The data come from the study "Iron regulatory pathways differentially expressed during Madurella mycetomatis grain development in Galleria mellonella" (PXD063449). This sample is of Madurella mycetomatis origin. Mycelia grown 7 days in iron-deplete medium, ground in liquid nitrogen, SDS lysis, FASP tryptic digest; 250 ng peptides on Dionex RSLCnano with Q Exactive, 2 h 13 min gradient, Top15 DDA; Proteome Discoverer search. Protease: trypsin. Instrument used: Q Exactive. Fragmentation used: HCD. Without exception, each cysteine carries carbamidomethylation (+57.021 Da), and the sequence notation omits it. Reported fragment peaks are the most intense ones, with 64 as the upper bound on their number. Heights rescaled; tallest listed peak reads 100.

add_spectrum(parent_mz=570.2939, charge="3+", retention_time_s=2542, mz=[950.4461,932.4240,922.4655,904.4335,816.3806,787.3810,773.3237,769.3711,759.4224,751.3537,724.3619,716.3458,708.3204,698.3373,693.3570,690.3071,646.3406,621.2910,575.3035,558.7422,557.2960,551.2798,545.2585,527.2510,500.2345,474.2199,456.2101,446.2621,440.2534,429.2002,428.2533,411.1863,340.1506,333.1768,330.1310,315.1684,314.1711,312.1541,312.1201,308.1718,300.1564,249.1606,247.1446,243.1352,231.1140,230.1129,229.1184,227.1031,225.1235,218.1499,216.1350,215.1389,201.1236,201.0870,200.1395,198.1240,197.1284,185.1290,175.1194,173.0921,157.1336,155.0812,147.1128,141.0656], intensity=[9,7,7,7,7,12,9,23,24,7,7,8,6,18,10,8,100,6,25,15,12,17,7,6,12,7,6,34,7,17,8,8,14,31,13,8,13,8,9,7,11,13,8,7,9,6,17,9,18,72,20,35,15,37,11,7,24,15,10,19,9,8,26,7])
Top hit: ELSKEEAYIAELDAK (confident, 99%)
PTMs: none; Formula: C75H121N17O28; Monoisotopic mass: 1707.8567 Da; Explained intensity: 73%; Cleavages seen: 10 of 14; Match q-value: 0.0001; Organism: Madurella mycetomatis; Order not fixed by the main ion series: E1-L2, S3-E6
Assignments:
y_1 147.1128
int(IA-CO) 157.1336
int(EA-CO) 173.0921
int(IA) 185.1290
int(SK-H2O) 198.1240
y_2-H2O 200.1395
int(EA) 201.0870
y_2-NH3 201.1236
a_2 215.1389
int(SK) 216.1350
y_2 218.1499
b_2-H2O 225.1235
int(LD) 229.1184
b_2 243.1352
int(LDA) 300.1564
int(EEA-H2O) 312.1201
b_3-H2O 312.1541
int(IAE) 314.1711
y_3-H2O 315.1684
int(EEA) 330.1310
y_3 333.1768
y_4-H2O 428.2533
int(AELD) 429.2002
b_4-H2O 440.2534
y_4 446.2621
int(SKEE) 474.2199
y_5-H2O 557.2960
y_5 575.3035
y_6 646.3406
b_6-H2O 698.3373
b_6 716.3458
y_7 759.4224
b_7-H2O 769.3711
b_7 787.3810
b_8 950.4461